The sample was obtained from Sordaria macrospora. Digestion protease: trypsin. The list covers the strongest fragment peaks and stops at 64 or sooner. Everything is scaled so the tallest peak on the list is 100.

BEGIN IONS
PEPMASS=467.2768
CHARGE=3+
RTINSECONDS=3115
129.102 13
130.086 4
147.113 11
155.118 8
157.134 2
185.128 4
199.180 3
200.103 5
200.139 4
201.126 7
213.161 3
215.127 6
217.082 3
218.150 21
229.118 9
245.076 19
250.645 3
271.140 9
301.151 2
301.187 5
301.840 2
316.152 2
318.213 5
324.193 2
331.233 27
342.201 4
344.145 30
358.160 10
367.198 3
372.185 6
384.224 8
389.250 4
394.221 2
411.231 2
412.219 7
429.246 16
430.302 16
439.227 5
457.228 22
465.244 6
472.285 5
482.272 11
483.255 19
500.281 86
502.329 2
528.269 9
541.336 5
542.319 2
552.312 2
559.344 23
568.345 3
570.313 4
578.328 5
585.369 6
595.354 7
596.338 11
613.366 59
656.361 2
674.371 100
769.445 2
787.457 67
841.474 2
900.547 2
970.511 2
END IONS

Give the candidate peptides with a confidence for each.
KTAQALIDEVLAK, 0.99

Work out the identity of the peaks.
{"y1-H2O": 129.102, "y1-NH3": 130.086, "y1": 147.113, "int. AL-CO": 157.134, "int. AL": 185.128, "int. AQ": 200.103, "y2-H2O": 200.139, "y2-NH3": 201.126, "int. VL": 213.161, "b4²⁺": 215.127, "int. DE-CO": 217.082, "y2": 218.150, "int. ID": 229.118, "int. DE": 245.076, "b5²⁺": 250.645, "int. AQA": 271.140, "int. TAQ": 301.151, "b3": 301.187, "y3": 331.233, "int. LID": 342.201, "int. DEV": 344.145, "int. IDE": 358.160, "int. TAQA": 372.185, "int. AQAL": 384.224, "b4-H2O": 411.231, "b4-NH3": 412.219, "b4": 429.246, "y4": 430.302, "int. IDEV": 457.228, "a5": 472.285, "b5-H2O": 482.272, "b5-NH3": 483.255, "b5": 500.281, "y5-H2O": 541.336, "y5-NH3": 542.319, "y5": 559.344, "a6": 585.369, "b6-H2O": 595.354, "b6-NH3": 596.338, "b6": 613.366, "y6-H2O": 656.361, "y6": 674.371, "y7-H2O": 769.445, "y7": 787.457, "b8": 841.474, "y8": 900.547, "b9": 970.511}